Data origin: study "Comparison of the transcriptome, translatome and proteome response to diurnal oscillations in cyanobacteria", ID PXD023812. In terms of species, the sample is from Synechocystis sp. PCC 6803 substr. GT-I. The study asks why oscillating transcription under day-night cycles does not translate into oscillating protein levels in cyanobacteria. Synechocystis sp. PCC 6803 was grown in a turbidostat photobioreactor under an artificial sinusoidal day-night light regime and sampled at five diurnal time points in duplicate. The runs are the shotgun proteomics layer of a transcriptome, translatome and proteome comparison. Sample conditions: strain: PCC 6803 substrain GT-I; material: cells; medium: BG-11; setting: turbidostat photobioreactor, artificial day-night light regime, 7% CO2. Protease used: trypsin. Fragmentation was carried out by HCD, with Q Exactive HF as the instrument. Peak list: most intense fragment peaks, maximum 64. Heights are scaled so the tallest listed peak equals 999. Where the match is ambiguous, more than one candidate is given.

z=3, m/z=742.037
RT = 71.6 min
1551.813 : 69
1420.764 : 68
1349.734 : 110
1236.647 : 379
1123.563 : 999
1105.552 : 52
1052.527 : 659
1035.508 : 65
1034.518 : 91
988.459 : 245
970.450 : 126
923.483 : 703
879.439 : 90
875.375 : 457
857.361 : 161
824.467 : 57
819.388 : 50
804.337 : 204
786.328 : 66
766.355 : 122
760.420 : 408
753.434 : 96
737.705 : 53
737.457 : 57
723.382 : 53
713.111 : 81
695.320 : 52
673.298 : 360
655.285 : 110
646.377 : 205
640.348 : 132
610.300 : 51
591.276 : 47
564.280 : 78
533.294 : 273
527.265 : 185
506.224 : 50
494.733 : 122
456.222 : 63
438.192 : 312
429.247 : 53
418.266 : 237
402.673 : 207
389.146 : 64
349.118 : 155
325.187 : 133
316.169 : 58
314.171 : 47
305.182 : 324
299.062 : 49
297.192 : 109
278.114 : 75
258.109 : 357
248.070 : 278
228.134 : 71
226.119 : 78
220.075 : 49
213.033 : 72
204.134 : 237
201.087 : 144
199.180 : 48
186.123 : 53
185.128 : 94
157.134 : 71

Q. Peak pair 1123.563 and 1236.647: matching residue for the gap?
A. The peaks are 113.084 apart, matching leucine or isoleucine (L/I) with residue mass 113.084.

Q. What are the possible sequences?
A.
#1 SC(+57.02)TPAGVMALLAEYNLDLTGK: 0.99

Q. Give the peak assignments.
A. 157.134 [internal AL-CO], 185.128 [internal AL], 186.123 [y(2)-H2O+], 201.087 [internal AE], 204.134 [y(2)+], 220.075 [a(2)+], 226.119 [internal PAG], 228.134 [internal NL], 248.070 [b(2)+], 278.114 [internal YN], 305.182 [y(3)+], 314.171 [internal LAE], 316.169 [internal MAL], 325.187 [internal PAGV], 349.118 [b(3)+], 418.266 [y(4)+], 506.224 [internal YNLD], 527.265 [internal PAGVMA], 533.294 [y(5)+], 646.377 [y(6)+], 655.285 [b(7)-H2O+], 673.298 [b(7)+], 760.420 [y(7)+], 786.328 [b(8)-H2O+], 804.337 [b(8)+], 857.361 [b(9)-H2O+], 875.375 [b(9)+], 923.483 [y(8)+], 970.450 [b(10)-H2O+], 988.459 [b(10)+], 1034.518 [y(9)-H2O+], 1035.508 [y(9)-NH3+], 1052.527 [y(9)+], 1105.552 [y(10)-H2O+], 1123.563 [y(10)+], 1236.647 [y(11)+], 1349.734 [y(12)+], 1420.764 [y(13)+], 1551.813 [y(14)+]